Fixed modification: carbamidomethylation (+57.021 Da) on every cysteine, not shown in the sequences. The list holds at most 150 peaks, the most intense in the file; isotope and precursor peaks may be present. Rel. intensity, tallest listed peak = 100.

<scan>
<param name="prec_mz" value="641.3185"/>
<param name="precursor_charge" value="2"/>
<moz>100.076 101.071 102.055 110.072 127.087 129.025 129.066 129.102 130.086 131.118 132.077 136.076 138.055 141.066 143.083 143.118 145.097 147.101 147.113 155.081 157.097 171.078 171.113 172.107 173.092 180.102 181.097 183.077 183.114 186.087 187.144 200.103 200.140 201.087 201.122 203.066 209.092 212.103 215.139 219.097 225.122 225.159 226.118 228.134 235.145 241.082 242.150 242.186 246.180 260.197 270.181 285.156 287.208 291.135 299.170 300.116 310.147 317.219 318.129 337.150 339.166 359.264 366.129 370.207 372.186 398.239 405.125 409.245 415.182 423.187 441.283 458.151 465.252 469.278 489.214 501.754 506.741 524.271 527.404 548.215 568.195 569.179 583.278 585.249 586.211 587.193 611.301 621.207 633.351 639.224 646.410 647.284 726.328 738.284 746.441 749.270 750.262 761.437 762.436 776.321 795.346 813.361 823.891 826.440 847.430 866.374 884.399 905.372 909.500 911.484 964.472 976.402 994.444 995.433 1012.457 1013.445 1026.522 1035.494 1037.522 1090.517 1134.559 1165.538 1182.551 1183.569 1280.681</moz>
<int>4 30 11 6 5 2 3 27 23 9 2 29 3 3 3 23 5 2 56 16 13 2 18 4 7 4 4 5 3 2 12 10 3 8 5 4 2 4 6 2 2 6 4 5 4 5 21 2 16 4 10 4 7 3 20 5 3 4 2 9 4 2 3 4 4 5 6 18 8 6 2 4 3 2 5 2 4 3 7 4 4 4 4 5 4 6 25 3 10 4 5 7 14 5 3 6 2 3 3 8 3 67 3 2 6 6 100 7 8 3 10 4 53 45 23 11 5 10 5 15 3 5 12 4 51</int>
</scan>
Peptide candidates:
1. VGIQASDSDYVK (99%)
Modifications: none; Formula: C55H88N14O21; Matched intensity: 57%; Cleavages seen: 10 of 11; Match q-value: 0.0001; Source protein: Si:dkey-276j7.1 (si:dkey-276j7.1, E7FD23); Measured neutral mass: 1280.622 Da; Order taken from the database: V1-G2
Peak assignments: 884.399: y8, 813.361: y7, 147.113: y1, 994.444: y9-H2O, 995.433: y9-NH3, 101.071: imm(Q), 136.076: imm(Y), 129.102: a2, 611.301: y5, 143.118: int(GI-CO), 130.086: y1-NH3, 1012.457: y9, 242.150: int(IQ), 299.170: int(GIQ), 409.245: y3, 171.113: int(GI), 246.180: y2, 726.328: y6, 157.097: b2, 200.103: int(QA), 270.181: b3, 405.125: int(SDSD), 1165.538: y11-NH3, 398.239: b4, 370.207: int(GIQA), 203.066: int(SD), 172.107: int(QA-CO), 524.271: y4, 795.346: y7-H2O, 366.129: int(SDY), 242.186: a3, 469.278: b5, 441.283: a5

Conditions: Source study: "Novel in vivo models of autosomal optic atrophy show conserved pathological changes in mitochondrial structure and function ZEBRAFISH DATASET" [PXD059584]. Sample source (organism): Danio rerio. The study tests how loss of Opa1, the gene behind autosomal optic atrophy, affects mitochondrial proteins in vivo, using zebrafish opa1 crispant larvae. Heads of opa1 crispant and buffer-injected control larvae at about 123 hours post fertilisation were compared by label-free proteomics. Proteins were subjected to digestion with trypsin. Spectra were acquired on Q Exactive. The peak lists were processed by MaxQuant, which moves fragments of known charge to their 1+ m/z.